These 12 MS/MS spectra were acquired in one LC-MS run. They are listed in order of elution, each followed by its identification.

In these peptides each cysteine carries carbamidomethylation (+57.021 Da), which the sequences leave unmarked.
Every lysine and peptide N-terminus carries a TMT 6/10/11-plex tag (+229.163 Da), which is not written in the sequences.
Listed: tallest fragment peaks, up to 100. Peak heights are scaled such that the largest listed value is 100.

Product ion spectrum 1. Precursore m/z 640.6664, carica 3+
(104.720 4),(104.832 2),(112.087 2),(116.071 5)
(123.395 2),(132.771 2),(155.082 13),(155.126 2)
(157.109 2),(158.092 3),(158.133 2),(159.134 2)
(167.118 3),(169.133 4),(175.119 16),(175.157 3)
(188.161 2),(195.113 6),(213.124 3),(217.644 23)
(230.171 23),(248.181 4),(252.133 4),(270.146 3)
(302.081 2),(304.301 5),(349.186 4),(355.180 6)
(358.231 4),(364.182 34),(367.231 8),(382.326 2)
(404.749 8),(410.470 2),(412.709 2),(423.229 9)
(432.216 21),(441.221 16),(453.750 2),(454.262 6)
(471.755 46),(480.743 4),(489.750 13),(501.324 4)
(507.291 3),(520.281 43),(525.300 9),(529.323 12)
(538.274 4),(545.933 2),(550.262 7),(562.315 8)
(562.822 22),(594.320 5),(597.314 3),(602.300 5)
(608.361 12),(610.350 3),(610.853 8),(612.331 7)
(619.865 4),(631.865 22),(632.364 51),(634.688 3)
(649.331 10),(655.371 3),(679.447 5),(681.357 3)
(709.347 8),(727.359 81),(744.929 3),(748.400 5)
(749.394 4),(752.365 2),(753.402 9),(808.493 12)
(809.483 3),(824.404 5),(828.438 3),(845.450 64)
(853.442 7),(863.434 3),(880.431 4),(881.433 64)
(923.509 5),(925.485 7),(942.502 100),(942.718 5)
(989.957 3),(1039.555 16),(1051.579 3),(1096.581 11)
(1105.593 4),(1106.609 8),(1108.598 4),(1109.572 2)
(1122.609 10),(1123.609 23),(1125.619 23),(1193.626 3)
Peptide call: HSASDPGPPPVVNSSSR, probability 99%
PTMs: only the fixed ones
Error: +3.8 ppm
Cleavages seen: 14 of 16
Annotation:
m/z 112.087: imm R-NH3
m/z 155.082: int PG
m/z 157.109: y1-H2O
m/z 158.092: y1-NH3
m/z 167.118: int PP-CO
m/z 175.119: y1
m/z 195.113: int PP
m/z 230.171: cleaved tag
m/z 252.133: int PGP
m/z 349.186: y3
m/z 355.180: b5-H2O 2+
m/z 364.182: b5 2+
m/z 367.231: b1
m/z 412.709: b6 2+
m/z 423.229: y8 2+
m/z 432.216: b7-H2O 2+
m/z 441.221: b7 2+
m/z 454.262: b2
m/z 471.755: y9 2+
m/z 480.743: b8-H2O 2+
m/z 489.750: b8 2+
m/z 507.291: b3-H2O
m/z 520.281: y10 2+
m/z 525.300: b3
m/z 538.274: b9 2+
m/z 550.262: y5
m/z 594.320: b4-H2O
m/z 597.314: y12 2+
m/z 612.331: b4
m/z 649.331: y6
m/z 709.347: b5-H2O
m/z 727.359: b5
m/z 748.400: y7
m/z 824.404: b6
m/z 845.450: y8
m/z 853.442: a7
m/z 881.433: b7
m/z 925.485: y9-NH3
m/z 942.502: y9
m/z 1039.555: y10
m/z 1096.581: y11
m/z 1193.626: y12

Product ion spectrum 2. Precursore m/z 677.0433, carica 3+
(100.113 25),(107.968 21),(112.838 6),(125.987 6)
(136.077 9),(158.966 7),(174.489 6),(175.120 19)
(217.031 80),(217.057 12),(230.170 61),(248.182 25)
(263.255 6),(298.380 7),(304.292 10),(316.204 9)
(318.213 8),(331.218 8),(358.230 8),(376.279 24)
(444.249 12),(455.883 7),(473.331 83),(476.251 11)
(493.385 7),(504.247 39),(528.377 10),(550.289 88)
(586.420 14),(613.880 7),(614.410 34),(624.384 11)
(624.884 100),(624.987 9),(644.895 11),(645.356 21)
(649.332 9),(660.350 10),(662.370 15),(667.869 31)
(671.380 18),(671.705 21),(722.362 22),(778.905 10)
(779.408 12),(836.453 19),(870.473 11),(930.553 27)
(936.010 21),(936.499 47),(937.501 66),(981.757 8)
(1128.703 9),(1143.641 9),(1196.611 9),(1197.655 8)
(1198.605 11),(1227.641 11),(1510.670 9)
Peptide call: QNSATRPDNTEIPK, probability 90%
PTMs: only the fixed ones
Error: +3.7 ppm
Cleavages seen: 6 of 13
Annotation:
m/z 230.170: cleaved tag
m/z 358.230: b1
m/z 376.279: y1
m/z 444.249: b6 2+
m/z 473.331: y2
m/z 550.289: b8 2+
m/z 586.420: y3
m/z 649.332: b10-NH3 2+
m/z 671.380: p-NH3 3+
m/z 722.362: b11 2+
m/z 778.905: b12 2+
m/z 779.408: b12 2+ isotope
m/z 836.453: y13 2+
m/z 870.473: b6-NH3
m/z 930.553: y6
m/z 1196.611: b9-NH3

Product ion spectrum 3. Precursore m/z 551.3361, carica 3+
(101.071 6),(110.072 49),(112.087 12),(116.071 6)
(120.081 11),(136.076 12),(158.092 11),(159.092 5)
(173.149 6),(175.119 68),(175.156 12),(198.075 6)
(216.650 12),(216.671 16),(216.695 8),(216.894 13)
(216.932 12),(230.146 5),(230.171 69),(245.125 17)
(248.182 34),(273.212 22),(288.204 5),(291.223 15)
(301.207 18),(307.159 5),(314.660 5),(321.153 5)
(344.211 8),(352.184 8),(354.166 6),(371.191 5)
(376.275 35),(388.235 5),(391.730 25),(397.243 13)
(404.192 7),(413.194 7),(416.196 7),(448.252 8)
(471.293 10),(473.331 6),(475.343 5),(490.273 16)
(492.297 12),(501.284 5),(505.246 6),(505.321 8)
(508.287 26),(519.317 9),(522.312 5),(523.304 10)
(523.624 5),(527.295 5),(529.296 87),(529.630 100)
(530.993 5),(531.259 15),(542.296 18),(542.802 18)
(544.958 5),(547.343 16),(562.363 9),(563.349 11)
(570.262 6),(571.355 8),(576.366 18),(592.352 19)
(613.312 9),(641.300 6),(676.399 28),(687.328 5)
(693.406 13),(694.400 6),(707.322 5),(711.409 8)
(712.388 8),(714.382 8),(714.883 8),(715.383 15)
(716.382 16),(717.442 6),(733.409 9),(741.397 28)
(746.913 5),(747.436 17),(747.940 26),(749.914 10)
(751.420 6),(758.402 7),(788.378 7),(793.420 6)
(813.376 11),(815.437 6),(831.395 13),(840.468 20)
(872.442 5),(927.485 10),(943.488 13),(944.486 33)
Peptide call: APEGKPIPTQR, probability 95%
PTMs: only the fixed ones
Error: +2.5 ppm
Cleavages seen: 5 of 10
Annotation:
m/z 101.071: imm Q
m/z 112.087: imm R-NH3
m/z 158.092: y1-NH3
m/z 175.119: y1
m/z 230.171: cleaved tag
m/z 273.212: a1
m/z 301.207: b1
m/z 471.293: b5 2+
m/z 501.284: y4
m/z 527.295: b3
m/z 563.349: y8 2+
m/z 576.366: b7 2+
m/z 676.399: y10 2+
m/z 693.406: y6-H2O
m/z 694.400: y6-NH3
m/z 711.409: y6

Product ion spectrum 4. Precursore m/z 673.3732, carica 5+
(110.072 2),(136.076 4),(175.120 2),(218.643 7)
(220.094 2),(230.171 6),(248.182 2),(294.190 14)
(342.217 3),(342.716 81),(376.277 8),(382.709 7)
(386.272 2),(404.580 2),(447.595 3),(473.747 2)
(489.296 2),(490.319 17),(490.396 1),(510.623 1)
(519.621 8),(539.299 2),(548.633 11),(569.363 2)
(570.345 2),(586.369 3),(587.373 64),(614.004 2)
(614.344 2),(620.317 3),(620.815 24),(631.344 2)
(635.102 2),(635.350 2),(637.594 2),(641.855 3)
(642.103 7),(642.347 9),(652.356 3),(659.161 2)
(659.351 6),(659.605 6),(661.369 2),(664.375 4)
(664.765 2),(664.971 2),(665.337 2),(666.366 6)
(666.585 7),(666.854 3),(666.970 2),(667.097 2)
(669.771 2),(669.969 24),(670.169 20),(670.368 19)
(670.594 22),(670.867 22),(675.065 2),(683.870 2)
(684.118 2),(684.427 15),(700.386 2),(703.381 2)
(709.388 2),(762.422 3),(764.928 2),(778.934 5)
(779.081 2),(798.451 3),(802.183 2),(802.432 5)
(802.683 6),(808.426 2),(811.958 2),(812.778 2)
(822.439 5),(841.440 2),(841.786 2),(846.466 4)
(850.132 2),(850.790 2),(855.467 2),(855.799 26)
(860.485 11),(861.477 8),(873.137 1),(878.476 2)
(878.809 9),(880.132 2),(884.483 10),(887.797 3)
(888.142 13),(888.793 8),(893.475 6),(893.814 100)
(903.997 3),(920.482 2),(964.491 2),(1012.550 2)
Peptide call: RPNKQEESESPVERPLTENPPNK, probability 99%
PTMs: only the fixed ones
Error: +2.9 ppm
Cleavages seen: 13 of 22
Annotation:
m/z 230.171: cleaved tag
m/z 294.190: y3 2+
m/z 342.716: y4 2+
m/z 376.277: y1
m/z 386.272: b1
m/z 404.580: b6 3+
m/z 447.595: b7 3+
m/z 490.319: y2
m/z 519.621: b9 3+
m/z 548.633: b10 3+
m/z 569.363: y3-H2O
m/z 570.345: y3-NH3
m/z 587.373: y3
m/z 614.004: b12 3+
m/z 614.344: b12 3+ isotope
m/z 669.771: p-H2O 5+
m/z 669.969: p-NH3 5+
m/z 670.169: p-NH3 5+ isotope
m/z 670.368: p-NH3 5+ 2nd isotope
m/z 684.427: y4
m/z 762.422: y11 2+
m/z 778.934: b9 2+
m/z 811.958: y12 2+
m/z 812.778: b17 3+
m/z 822.439: b10 2+
m/z 855.799: b18 3+
m/z 860.485: y13 2+
m/z 893.814: b19 3+
m/z 903.997: y14 2+

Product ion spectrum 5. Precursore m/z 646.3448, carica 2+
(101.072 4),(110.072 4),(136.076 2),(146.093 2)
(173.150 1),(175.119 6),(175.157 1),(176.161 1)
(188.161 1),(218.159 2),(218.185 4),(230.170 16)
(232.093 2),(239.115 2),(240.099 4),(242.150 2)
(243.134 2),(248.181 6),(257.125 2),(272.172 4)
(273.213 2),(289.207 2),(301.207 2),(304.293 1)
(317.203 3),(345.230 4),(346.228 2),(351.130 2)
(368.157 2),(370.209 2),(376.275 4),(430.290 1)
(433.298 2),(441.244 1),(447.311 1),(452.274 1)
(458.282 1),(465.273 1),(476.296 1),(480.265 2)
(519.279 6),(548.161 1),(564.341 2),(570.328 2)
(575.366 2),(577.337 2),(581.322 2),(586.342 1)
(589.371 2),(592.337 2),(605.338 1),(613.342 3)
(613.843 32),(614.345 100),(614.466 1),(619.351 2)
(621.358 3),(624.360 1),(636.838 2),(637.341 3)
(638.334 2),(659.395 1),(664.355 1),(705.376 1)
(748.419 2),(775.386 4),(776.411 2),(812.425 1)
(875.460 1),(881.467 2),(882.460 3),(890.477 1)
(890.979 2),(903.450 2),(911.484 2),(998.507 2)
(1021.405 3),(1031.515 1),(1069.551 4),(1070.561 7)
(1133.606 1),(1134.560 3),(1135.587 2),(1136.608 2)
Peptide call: SYTM[Oxidation]MGK, probability 85%; or SYTMM[Oxidation]GK, probability 5%
These differ only in where the modification sits.
PTMs: oxidation on M4
Error: +2.5 ppm
Cleavages seen: 6 of 6
Annotation for the first candidate:
m/z 136.076: imm Y
m/z 230.170: cleaved tag
m/z 289.207: a1
m/z 317.203: b1
m/z 376.275: y1
m/z 433.298: y2
m/z 452.274: a2
m/z 480.265: b2
m/z 564.341: y3
m/z 581.322: b3
m/z 614.345: p-CH4SO 2+
m/z 637.341: p-H2O 2+
m/z 664.355: b4-CH4SO
m/z 812.425: y5
m/z 911.484: y6-CH4SO

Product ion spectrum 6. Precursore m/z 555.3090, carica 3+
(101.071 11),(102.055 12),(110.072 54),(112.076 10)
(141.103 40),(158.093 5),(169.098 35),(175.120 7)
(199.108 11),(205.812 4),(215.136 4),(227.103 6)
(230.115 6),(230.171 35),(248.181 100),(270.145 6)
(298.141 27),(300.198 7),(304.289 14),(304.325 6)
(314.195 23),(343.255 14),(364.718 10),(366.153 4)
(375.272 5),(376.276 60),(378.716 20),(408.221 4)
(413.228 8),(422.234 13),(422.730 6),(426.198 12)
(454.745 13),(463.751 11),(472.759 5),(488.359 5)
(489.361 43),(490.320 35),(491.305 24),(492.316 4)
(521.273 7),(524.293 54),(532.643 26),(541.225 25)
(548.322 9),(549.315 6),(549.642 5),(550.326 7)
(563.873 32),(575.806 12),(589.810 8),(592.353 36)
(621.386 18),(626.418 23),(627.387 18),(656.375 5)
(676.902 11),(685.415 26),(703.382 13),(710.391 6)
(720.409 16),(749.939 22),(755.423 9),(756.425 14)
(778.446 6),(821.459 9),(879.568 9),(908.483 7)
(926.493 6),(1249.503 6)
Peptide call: IFHESTQTDK, probability 99%
PTMs: only the fixed ones
Error: +4.1 ppm
Cleavages seen: 9 of 9
Annotation:
m/z 101.071: imm Q
m/z 102.055: imm E
m/z 110.072: imm H
m/z 230.171: cleaved tag
m/z 314.195: b3 2+
m/z 343.255: b1
m/z 376.276: y1
m/z 378.716: b4 2+
m/z 413.228: b5-H2O 2+
m/z 422.234: b5 2+
m/z 454.745: y6 2+
m/z 463.751: b6-H2O 2+
m/z 472.759: b6 2+
m/z 490.320: b2
m/z 491.305: y2
m/z 592.353: y3
m/z 627.387: b3
m/z 703.382: y4-NH3
m/z 720.409: y4
m/z 756.425: b4
m/z 821.459: y5
m/z 908.483: y6
m/z 926.493: b6-H2O

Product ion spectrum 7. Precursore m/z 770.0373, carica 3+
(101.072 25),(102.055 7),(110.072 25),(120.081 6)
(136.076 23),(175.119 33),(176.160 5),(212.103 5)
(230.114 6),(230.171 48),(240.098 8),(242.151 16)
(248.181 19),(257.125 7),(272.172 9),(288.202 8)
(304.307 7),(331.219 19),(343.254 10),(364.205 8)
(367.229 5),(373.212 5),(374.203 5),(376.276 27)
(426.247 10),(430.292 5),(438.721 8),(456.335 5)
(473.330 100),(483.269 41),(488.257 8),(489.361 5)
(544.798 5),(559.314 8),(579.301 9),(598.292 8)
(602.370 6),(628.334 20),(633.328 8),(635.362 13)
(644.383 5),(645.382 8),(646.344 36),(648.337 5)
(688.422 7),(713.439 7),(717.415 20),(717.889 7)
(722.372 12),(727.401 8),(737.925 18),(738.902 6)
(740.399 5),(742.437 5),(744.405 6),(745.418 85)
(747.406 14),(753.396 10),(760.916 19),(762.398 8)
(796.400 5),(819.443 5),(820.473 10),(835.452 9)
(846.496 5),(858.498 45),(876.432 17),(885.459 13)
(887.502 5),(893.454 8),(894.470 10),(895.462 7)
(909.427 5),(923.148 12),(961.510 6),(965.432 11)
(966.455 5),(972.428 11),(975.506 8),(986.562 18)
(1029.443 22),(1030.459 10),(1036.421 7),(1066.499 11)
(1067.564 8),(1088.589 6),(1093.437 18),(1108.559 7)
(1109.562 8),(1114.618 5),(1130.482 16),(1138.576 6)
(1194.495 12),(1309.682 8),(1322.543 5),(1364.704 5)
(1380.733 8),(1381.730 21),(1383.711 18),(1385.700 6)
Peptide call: TPMSVLQQTGGSM[Oxidation]M[Oxidation]DGPGPR, probability 99%
PTMs: oxidation on M13 and oxidation on M14
Error: +1.7 ppm
Cleavages seen: 14 of 19
Annotation:
m/z 101.072: imm Q
m/z 175.119: y1
m/z 212.103: int GPG
m/z 230.171: cleaved tag
m/z 272.172: y2
m/z 331.219: b1
m/z 426.247: y4
m/z 483.269: y5
m/z 559.314: b3
m/z 598.292: y6
m/z 628.334: b4-H2O
m/z 646.344: b4
m/z 717.415: a5
m/z 727.401: b5-H2O
m/z 745.418: b5
m/z 858.498: b6
m/z 972.428: y10-CH4SO
m/z 986.562: b7
m/z 1029.443: y11-CH4SO
m/z 1036.421: y10
m/z 1093.437: y11
m/z 1114.618: b8
m/z 1194.495: y12
m/z 1322.543: y13

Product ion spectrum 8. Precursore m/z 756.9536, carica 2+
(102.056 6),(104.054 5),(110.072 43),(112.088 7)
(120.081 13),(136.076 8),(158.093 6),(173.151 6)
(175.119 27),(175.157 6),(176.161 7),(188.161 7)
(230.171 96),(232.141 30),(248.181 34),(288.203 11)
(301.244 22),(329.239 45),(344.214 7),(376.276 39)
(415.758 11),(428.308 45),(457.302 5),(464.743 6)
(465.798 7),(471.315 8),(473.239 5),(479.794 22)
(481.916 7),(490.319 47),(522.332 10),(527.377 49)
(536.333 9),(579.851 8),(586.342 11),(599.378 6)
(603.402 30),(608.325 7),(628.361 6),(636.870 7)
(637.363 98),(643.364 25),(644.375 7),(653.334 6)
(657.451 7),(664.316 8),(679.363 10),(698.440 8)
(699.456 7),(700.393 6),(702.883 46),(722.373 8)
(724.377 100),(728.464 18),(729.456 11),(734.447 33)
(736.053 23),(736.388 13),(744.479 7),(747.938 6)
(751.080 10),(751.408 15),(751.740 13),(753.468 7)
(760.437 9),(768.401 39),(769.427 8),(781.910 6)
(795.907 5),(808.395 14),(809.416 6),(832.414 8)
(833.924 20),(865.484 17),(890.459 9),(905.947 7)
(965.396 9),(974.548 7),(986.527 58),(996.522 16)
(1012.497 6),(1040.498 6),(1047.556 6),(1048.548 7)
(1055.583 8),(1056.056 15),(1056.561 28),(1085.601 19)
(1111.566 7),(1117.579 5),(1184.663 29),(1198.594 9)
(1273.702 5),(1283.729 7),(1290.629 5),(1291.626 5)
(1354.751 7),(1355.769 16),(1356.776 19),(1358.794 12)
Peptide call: VVVPELSAGVASR, probability 90%
PTMs: only the fixed ones
Error: +3.4 ppm
Cleavages seen: 5 of 12
Annotation:
m/z 102.056: imm E
m/z 112.088: imm R-NH3
m/z 158.093: y1-NH3
m/z 175.119: y1
m/z 230.171: cleaved tag
m/z 301.244: a1
m/z 329.239: b1
m/z 428.308: b2
m/z 527.377: b3
m/z 753.468: b5
m/z 760.437: y8
m/z 986.527: y10
m/z 1085.601: y11
m/z 1184.663: y12
Probably mixed in: NKEQLSDMMMINK (3+, m/z 757.08): y1 376.276, y2 490.319, y3 603.402, y4 734.447, y5 865.484, y6 996.522

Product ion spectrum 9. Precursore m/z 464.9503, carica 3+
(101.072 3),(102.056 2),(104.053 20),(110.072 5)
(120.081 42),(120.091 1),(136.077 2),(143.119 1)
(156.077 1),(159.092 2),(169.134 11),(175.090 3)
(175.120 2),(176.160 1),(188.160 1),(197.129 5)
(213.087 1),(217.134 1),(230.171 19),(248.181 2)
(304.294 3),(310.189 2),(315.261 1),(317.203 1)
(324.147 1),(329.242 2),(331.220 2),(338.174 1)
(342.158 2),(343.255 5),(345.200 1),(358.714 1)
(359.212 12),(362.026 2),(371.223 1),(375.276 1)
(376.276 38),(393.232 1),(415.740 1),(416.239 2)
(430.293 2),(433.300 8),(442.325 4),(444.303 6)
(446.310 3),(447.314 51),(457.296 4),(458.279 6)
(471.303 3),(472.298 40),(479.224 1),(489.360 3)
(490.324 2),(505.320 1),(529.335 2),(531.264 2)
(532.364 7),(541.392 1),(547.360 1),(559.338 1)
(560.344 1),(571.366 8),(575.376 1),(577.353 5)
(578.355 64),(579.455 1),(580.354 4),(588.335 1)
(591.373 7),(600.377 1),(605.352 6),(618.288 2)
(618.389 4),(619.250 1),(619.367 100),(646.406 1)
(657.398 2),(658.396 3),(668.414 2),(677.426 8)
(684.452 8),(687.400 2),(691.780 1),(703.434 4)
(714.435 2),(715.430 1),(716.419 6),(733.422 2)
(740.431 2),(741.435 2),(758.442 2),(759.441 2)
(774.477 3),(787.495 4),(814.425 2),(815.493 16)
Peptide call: EIFPVMAK, probability 99%
PTMs: only the fixed ones
Error: +2.7 ppm
Cleavages seen: 7 of 7
Annotation:
m/z 102.056: imm E
m/z 104.053: imm M
m/z 120.081: imm F
m/z 169.134: int PV-CO
m/z 197.129: int PV
m/z 230.171: cleaved tag
m/z 331.220: a1
m/z 359.212: b1
m/z 376.276: y1
m/z 444.303: a2
m/z 447.314: y2
m/z 472.298: b2
m/z 560.344: y3-H2O
m/z 578.355: y3
m/z 591.373: a3
m/z 619.367: b3
m/z 677.426: y4
m/z 716.419: b4
m/z 774.477: y5
m/z 787.495: a5
m/z 815.493: b5

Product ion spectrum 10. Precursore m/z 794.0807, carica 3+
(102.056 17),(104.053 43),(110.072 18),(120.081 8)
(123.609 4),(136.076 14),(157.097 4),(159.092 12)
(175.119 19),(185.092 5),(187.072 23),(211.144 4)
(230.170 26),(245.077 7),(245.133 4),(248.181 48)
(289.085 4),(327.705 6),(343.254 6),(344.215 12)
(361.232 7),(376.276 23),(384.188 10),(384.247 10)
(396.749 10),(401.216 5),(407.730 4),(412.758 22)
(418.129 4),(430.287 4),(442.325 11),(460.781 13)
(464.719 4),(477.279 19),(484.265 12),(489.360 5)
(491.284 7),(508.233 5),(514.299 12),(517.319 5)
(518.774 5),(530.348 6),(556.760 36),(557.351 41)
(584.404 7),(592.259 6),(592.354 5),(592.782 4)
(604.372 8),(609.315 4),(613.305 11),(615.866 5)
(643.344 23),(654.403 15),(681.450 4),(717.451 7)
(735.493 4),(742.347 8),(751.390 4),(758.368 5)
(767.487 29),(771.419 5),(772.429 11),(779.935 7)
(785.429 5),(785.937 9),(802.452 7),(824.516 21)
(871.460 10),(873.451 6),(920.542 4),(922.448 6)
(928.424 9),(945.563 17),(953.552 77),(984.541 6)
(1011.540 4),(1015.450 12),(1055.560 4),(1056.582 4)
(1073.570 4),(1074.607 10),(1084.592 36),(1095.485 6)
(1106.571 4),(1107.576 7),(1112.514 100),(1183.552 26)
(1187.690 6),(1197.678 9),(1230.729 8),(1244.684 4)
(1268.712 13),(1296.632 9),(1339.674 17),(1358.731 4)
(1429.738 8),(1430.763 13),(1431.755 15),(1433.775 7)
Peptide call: LVDPLGEMLAPSWEEHATR, probability 99%
PTMs: only the fixed ones
Error: +4.5 ppm
Cleavages seen: 16 of 18
Annotation:
m/z 102.056: imm E
m/z 104.053: imm M
m/z 110.072: imm H
m/z 157.097: int PS-CO
m/z 159.092: imm W
m/z 175.119: y1
m/z 185.092: int PS
m/z 187.072: int GE
m/z 211.144: int PL
m/z 230.170: cleaved tag
m/z 245.133: int ML
m/z 343.254: b1
m/z 442.325: b2
m/z 464.719: y7 2+
m/z 484.265: y4
m/z 508.233: y8 2+
m/z 556.760: y9 2+
m/z 557.351: b3
m/z 613.305: y5
m/z 654.403: b4
m/z 742.347: y6
m/z 767.487: b5
m/z 824.516: b6
m/z 928.424: y7
m/z 953.552: b7
m/z 1084.592: b8
m/z 1095.485: y9-NH3
m/z 1112.514: y9
m/z 1183.552: y10
m/z 1197.678: b9
m/z 1268.712: b10
m/z 1296.632: y11

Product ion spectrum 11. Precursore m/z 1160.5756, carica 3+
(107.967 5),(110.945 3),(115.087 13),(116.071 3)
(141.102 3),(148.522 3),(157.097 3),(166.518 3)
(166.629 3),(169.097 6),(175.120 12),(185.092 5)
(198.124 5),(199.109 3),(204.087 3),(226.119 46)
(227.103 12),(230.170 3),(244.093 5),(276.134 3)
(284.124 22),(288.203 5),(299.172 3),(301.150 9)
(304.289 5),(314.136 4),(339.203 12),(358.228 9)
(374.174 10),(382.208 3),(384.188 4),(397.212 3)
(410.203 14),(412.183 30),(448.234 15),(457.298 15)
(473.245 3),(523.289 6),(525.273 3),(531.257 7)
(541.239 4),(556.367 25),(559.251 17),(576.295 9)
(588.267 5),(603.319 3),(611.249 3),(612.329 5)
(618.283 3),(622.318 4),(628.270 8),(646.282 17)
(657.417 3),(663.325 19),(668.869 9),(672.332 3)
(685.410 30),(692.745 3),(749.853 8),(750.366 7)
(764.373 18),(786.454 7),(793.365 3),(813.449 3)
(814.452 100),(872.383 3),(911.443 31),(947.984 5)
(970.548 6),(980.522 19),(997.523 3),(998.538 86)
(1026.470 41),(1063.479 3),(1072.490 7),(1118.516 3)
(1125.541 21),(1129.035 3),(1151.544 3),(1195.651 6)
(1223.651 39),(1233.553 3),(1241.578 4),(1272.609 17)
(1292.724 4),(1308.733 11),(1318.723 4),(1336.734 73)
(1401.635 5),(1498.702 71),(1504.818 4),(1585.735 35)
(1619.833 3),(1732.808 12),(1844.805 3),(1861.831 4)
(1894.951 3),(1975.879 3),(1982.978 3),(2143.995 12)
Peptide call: QVVEEPSPQLPADQFSPEFVDFTSQCLR, probability 99%
PTMs: only the fixed ones
Error: +3.8 ppm
Cleavages seen: 24 of 27
Annotation:
m/z 141.102: int PA-CO
m/z 157.097: int PS-CO
m/z 169.097: int PA
m/z 175.120: y1
m/z 185.092: int PS
m/z 198.124: int PQ-CO
m/z 199.109: int EP-CO
m/z 226.119: int PQ
m/z 227.103: int EP
m/z 230.170: cleaved tag
m/z 244.093: int DQ
m/z 276.134: int QF
m/z 284.124: int PAD
m/z 288.203: y2
m/z 314.136: int EPS
m/z 339.203: int PQL
m/z 358.228: b1
m/z 374.174: y6-NH3 2+
m/z 397.212: int LPAD
m/z 410.203: int PSPQ
m/z 412.183: int PADQ
m/z 448.234: y3
m/z 457.298: b2
m/z 523.289: int PSPQL
m/z 556.367: b3
m/z 559.251: int PADQF
m/z 576.295: y4
m/z 588.267: int PEFVD
m/z 622.318: int PQLPAD
m/z 646.282: int PADQFS
m/z 657.417: a4
m/z 663.325: y5
m/z 685.410: b4
m/z 749.853: y12 2+
m/z 764.373: y6
m/z 786.454: a5
m/z 793.365: y13 2+
m/z 814.452: b5
m/z 911.443: y7
m/z 970.548: a7
m/z 980.522: b7-H2O
m/z 998.538: b7
m/z 1026.470: y8
m/z 1063.479: y18-H2O 2+
m/z 1072.490: y18 2+
m/z 1125.541: y9
m/z 1129.035: y19 2+
m/z 1195.651: a9
m/z 1223.651: b9
m/z 1241.578: y21 2+
m/z 1272.609: y10
m/z 1308.733: a10
m/z 1318.723: b10-H2O
m/z 1336.734: b10
m/z 1401.635: y11
m/z 1498.702: y12
m/z 1504.818: b12
m/z 1585.735: y13
m/z 1619.833: b13
m/z 1732.808: y14
m/z 1975.879: y16
m/z 2143.995: y18

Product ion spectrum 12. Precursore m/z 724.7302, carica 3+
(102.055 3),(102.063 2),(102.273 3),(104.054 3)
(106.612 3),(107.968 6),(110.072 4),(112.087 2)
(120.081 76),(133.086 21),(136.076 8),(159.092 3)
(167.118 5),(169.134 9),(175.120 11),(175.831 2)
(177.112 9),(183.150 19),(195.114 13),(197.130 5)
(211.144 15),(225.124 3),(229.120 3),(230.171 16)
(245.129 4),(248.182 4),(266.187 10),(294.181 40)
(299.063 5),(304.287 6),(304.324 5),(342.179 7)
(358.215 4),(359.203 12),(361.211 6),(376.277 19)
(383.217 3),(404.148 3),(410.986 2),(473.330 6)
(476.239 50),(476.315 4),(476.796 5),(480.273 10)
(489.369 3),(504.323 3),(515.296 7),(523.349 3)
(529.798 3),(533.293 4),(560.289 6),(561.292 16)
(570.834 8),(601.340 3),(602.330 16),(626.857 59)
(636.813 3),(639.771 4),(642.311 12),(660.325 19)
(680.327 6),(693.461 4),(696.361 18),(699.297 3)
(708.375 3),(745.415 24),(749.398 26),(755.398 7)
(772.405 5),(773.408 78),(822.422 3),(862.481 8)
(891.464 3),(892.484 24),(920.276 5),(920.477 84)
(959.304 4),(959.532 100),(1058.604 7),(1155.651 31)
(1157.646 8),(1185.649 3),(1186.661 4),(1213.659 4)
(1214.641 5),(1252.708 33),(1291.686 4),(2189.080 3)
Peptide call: MDPSLFPPVPLFSGVPSR, probability 99%
PTMs: only the fixed ones
Error: +1.6 ppm
Cleavages seen: 14 of 17
Annotation:
m/z 104.054: imm M
m/z 112.087: imm R-NH3
m/z 120.081: imm F
m/z 167.118: int PP-CO
m/z 169.134: int PV-CO
m/z 175.120: y1
m/z 183.150: int PL-CO
m/z 195.114: int PP
m/z 197.130: int PV
m/z 211.144: int PL
m/z 230.171: cleaved tag
m/z 245.129: int FP
m/z 294.181: int PPV
m/z 342.179: y3-NH3
m/z 358.215: int LFP
m/z 359.203: y3
m/z 361.211: b1
m/z 476.239: b2
m/z 480.273: y9 2+
m/z 504.323: int PPVPL
m/z 515.296: y5
m/z 601.340: int PLFSGV
m/z 602.330: y6
m/z 626.857: y12 2+
m/z 642.311: b4-H2O
m/z 660.325: b4
m/z 745.415: a5
m/z 749.398: y7
m/z 755.398: b5-H2O
m/z 773.408: b5
m/z 862.481: y8
m/z 892.484: a6
m/z 920.477: b6
m/z 959.532: y9
m/z 1058.604: y10
m/z 1155.651: y11
m/z 1185.649: a9
m/z 1186.661: a9 isotope
m/z 1213.659: b9
m/z 1252.708: y12

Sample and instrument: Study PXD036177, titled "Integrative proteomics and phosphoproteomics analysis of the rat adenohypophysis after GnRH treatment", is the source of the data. The sample was sourced from Rattus norvegicus. Sample conditions: material: adenohypophysis; multiplexed conditions: negative control and GnRH (gonadorelin) treated. Cleaved with trypsin. MS/MS on Q Exactive HF, fragmentation by HCD.